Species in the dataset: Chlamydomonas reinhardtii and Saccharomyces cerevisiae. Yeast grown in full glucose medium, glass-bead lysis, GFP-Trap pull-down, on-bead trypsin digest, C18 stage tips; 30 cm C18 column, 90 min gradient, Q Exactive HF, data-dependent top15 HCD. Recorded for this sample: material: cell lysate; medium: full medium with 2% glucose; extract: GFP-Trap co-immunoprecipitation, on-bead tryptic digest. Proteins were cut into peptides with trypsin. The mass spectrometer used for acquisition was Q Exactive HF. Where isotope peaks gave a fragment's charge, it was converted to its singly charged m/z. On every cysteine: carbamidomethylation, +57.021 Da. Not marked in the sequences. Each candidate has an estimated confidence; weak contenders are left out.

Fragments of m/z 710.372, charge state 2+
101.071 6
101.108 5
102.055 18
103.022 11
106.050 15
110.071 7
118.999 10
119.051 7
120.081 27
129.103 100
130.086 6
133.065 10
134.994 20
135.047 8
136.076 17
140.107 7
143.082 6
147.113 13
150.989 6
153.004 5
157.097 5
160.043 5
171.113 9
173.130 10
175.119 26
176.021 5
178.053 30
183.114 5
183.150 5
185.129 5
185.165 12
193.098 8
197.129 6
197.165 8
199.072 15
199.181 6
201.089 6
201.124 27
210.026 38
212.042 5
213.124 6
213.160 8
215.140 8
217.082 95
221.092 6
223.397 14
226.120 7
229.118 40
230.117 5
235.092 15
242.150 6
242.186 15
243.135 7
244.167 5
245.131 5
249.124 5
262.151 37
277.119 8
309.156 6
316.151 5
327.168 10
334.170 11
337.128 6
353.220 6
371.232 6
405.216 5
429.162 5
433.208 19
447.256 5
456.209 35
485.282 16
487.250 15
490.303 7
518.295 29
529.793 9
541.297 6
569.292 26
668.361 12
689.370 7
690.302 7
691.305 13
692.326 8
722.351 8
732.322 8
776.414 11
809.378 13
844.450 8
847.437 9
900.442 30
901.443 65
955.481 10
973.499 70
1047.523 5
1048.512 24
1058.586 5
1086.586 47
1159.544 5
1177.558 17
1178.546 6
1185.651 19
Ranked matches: {"LKFEPTQEIVES": 0.99}
Elemental formula: C64H102N14O22; Theoretical neutral mass: 1418.7293 Da; Intensity explained: 35%; Source protein: Myo-inositol transporter 2 (ITR2, P30606); Protein's organism: Saccharomyces cerevisiae
Assigned peaks: 106.05 [y(1) +S], 235.09 [y(2) +E], 1178.55 [y(10)], 242.19 [b(2) +LK], 518.30 [b(4) +FE], 844.45 [b(7) +PTQ], 973.50 [b(8) +E], 487.25 [b(8)(2+)], 1086.59 [b(9) +I], 1185.65 [b(10) +V], 217.08 [y(2)-H2O], 316.15 [y(3)-H2O], 955.48 [b(8)-H2O], 490.30 [a(4)], 1058.59 [a(9)], 309.16 [internal-PTQ-H2O], 327.17 [internal-PTQ], 456.21 [internal-EPTQ], 569.29 [internal-PTQEI], 668.36 [internal-PTQEIV], 101.07 [immonium Q], 101.11 [immonium K], 102.06 [immonium E], 120.08 [immonium F]